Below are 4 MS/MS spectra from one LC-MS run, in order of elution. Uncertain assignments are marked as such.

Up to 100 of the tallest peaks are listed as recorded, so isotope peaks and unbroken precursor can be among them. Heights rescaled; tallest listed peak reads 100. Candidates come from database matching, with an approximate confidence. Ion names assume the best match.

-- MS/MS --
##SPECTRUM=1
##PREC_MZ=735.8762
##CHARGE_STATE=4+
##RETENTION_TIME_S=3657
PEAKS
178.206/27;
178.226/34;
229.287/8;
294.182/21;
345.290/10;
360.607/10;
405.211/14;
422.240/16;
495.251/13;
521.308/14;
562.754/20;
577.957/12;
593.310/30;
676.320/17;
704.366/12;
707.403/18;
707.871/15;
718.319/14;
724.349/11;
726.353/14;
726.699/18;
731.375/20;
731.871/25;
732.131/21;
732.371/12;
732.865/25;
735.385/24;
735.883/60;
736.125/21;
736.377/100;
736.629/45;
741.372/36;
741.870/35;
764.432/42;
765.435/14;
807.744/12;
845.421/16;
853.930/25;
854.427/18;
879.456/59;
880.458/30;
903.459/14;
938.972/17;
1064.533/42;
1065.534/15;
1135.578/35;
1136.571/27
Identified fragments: 294.18 [y2], 405.21 [y3-NH3], 422.24 [y3], 495.25 [y9-H2O(2+)], 521.31 [y4], 562.75 [b10(2+)], 676.32 [b12(2+)], 707.40 [y6], 724.35 [b13-NH3(2+)], 726.35 [b19(3+)], 731.38 [precursor-H2O(4+)], 732.87 [b13(2+)], 764.43 [y7], 765.44 [y7 M+1], 845.42 [b14-NH3(2+)], 853.93 [b14(2+)], 854.43 [b14(2+) M+1], 879.46 [y8], 880.46 [y8 M+1], 903.46 [b15(2+)], 938.97 [b16(2+)], 1064.53 [y10], 1065.53 [y10 M+1], 1135.58 [y11]
Match: EGVKTENNDHINLK[GG]VAGQDGSVVQFK
Assignment confidence: probable
Formula: C125H202N38O44; Monoisotopic mass: 2939.4737 Da; Share of listed intensity explained: 46%; Protein's organism: Homo sapiens; Precursor neutral mass: 2939.476 Da

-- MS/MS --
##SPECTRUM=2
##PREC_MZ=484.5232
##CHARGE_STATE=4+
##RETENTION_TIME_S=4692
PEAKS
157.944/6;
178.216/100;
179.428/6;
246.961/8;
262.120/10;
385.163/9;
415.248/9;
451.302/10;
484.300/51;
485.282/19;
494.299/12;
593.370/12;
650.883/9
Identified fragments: 262.12 [b2]
Match: FNNFLKALQEK[GG]VEIK
Assignment confidence: unlikely
Other candidates: FNNFLK[GG]ALQEKVEIK (unlikely)
Positional isomers that this scan does not fully resolve.
Precursor neutral mass: 1934.064 Da

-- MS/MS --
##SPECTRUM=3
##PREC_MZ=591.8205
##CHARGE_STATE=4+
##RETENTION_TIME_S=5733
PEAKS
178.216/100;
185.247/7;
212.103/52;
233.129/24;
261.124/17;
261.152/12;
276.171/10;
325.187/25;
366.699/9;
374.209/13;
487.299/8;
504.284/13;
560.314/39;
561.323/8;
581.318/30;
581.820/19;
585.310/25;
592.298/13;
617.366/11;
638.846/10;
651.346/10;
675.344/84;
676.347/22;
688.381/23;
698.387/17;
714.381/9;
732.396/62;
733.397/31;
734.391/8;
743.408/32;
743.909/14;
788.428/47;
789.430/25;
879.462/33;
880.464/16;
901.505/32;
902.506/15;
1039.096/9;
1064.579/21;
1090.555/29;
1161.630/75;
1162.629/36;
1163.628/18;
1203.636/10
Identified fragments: 212.10 [internal PN], 233.13 [internal PY-CO], 261.12 [internal PY], 261.15 [y2], 276.17 [b2], 325.19 [internal PNL], 366.70 [b6(2+)], 374.21 [internal LPY], 504.28 [b4], 560.31 [y4], 581.32 [y9(2+)], 581.82 [y9(2+) M+1], 617.37 [b5], 675.34 [y5], 676.35 [y5 M+1], 698.39 [internal PNLPYL], 714.38 [b6-H2O], 732.40 [b6], 733.40 [b6 M+1], 734.39 [y12-H2O(2+)], 743.41 [y12(2+)], 743.91 [y12(2+) M+1], 788.43 [y6], 789.43 [y6 M+1], 879.46 [b7], 880.46 [b7 M+1], 901.51 [y7], 902.51 [y7 M+1], 1064.58 [y8], 1090.56 [b9], 1161.63 [y9], 1162.63 [y9 M+1], 1163.63 [y9 M+2], 1203.64 [b10]
Match: FKLDLDFPNLPYLLDGK[GG]NK
Assignment confidence: confident
Formula: C111H170N26O31; Monoisotopic mass: 2363.2525 Da; Share of listed intensity explained: 81%; Protein's organism: Homo sapiens; Precursor neutral mass: 2363.253 Da

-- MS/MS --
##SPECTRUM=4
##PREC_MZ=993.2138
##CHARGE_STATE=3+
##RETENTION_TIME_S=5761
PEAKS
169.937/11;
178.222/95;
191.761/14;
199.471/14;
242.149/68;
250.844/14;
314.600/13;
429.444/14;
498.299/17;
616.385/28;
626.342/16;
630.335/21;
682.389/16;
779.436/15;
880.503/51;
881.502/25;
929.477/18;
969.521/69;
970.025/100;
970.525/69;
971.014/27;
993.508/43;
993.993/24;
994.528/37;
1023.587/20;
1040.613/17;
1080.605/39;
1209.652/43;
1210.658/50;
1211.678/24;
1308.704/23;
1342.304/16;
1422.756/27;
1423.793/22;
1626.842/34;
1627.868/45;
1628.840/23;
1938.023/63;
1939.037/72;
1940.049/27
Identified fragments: 242.15 [b2], 616.39 [y4], 626.34 [b6], 779.44 [y5], 880.50 [y6], 881.50 [y6 M+1], 969.52 [y16(2+)], 970.03 [y16(2+) M+1], 970.53 [y16(2+) M+2], 1023.59 [b10-NH3], 1040.61 [b10], 1080.61 [y8], 1209.65 [y9], 1210.66 [y9 M+1], 1308.70 [y10], 1422.76 [y11], 1423.79 [y25-H2O(2+)], 1626.84 [y13], 1938.02 [y16], 1939.04 [y16 M+1], 1940.05 [y16 M+2]
Match: LQVGEVVTTIPTIGFNVETVTYK[GG]NLK
Assignment confidence: probable
Formula: C135H221N33O42; Monoisotopic mass: 2976.6172 Da; Share of listed intensity explained: 64%; Protein's organism: Homo sapiens; Precursor neutral mass: 2976.620 Da

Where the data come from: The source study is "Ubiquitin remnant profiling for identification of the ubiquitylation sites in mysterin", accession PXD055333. The analysed material came from Homo sapiens. Experimental condition: strain: HEK293T; material: cells; genotype: mysterin wild type overexpression; extract: K-ε-GG ubiquitin remnant peptide enrichment. The proteins had been digested by trypsin. The instrument was Orbitrap Fusion Lumos, and the fragmentation method was HCD.